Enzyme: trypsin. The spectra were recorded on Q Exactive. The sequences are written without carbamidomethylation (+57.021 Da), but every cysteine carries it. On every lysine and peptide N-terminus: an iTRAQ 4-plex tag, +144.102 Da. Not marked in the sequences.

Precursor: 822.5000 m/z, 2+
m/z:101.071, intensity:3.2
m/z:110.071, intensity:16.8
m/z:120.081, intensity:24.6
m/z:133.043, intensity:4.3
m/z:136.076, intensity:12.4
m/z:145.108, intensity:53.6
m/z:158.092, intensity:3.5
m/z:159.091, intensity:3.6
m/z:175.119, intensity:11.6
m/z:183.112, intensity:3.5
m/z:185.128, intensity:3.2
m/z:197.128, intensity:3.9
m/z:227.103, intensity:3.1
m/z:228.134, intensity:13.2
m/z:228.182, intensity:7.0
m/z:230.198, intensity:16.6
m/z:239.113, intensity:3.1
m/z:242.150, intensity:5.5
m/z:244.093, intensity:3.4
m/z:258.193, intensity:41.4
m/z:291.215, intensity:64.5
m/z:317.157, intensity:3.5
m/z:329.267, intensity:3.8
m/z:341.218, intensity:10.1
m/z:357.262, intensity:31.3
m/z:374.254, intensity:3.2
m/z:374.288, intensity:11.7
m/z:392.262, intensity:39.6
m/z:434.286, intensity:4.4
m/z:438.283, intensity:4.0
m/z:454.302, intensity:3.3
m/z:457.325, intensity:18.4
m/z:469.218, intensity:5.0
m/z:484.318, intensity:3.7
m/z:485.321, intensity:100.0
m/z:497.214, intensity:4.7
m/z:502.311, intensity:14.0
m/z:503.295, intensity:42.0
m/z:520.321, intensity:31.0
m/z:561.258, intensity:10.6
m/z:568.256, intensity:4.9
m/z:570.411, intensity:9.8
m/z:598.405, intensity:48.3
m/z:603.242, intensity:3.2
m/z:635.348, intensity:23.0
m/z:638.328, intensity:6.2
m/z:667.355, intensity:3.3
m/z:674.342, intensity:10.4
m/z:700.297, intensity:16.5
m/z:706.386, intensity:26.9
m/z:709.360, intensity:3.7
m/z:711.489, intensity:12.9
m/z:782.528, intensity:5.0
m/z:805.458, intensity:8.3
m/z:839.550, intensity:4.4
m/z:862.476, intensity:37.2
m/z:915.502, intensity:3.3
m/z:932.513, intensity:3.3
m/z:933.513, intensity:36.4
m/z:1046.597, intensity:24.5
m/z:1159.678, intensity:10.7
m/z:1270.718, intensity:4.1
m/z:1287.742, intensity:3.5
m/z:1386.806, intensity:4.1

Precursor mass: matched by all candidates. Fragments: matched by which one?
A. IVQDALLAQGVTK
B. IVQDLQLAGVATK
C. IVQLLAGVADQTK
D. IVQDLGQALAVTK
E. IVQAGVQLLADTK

The peptide is IVQLLAGVADQTK (C). Match counts for b and y ions: 8 for A, 8 for B, 19 for C, 8 for D and 8 for E.

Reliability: very strong, 99%
Fragment matches:
imm(Q) 101.071
whole tag 145.108
internal-LA 185.128
internal-VQ 228.134
a1 230.198
internal-QL 242.150
internal-DQ 244.093
b1 258.193
y1 291.215
a2 329.267
internal-VQL 341.218
b2 357.262
y2-H2O 374.254
y2 392.262
internal-VQLL 454.302
a3 457.325
b3 485.321
y3-H2O 502.311
y3-NH3 503.295
y3 520.321
a4 570.411
b4 598.405
y4 635.348
y5 706.386
b5 711.489
b6 782.528
y6 805.458
b7 839.550
y7 862.476
y8-H2O 915.502
y8 933.513
y9 1046.597
y10 1159.678
y11-NH3 1270.718
y11 1287.742
y12 1386.806